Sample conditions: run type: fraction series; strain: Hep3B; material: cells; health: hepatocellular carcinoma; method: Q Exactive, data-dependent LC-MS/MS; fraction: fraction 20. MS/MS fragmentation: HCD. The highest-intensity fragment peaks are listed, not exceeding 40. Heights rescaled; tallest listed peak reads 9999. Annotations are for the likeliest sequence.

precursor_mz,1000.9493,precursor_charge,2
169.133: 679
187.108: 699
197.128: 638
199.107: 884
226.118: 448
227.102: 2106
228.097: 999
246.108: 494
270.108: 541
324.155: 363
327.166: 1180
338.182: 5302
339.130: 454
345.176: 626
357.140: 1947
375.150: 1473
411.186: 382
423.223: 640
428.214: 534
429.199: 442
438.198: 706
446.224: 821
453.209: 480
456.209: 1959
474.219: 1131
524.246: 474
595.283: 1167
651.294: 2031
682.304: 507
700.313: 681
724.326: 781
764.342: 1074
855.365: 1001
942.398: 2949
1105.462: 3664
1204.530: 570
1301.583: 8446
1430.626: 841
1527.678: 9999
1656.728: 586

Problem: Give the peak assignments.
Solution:
- 338.182: y2
- 453.209: y3
- 524.246: y4
- 595.283: y5
- 724.326: y6
- 855.365: y7
- 942.398: y8
- 1105.462: y9
- 1204.530: y10
- 1301.583: y11
- 651.294: y11(2+)
- 1430.626: y12
- 1527.678: y13
- 764.342: y13(2+)
- 1656.728: y14
- 187.108: b2
- 345.176: b4
- 474.219: b5
- 700.313: b7
- 226.118: b3-H2O
- 327.166: b4-H2O
- 456.209: b5-H2O
- 682.304: b7-H2O
- 446.224: a5
- 169.133: int PV-CO
- 197.128: int PV
- 199.107: int EP-CO
- 227.102: int EP
- 228.097: int SGT-H2O
- 246.108: int SGT
- 324.155: int PEP
- 375.150: int SGTE
- 423.223: int PEPV

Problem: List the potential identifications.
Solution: VSGTEPEPVYSMEAADYR
Confidence: 0.99
Alternatives: none close

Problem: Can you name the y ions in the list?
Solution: y2, y3, y4, y5, y6, y7, y8, y9, y10, y11, y12, y13 and y14.

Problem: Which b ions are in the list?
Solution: b2, b4, b5 and b7.

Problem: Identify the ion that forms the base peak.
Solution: m/z 1527.678 is due to y13, that is, the last 13 residues (PEPVYSMEAADYR), charge 1+.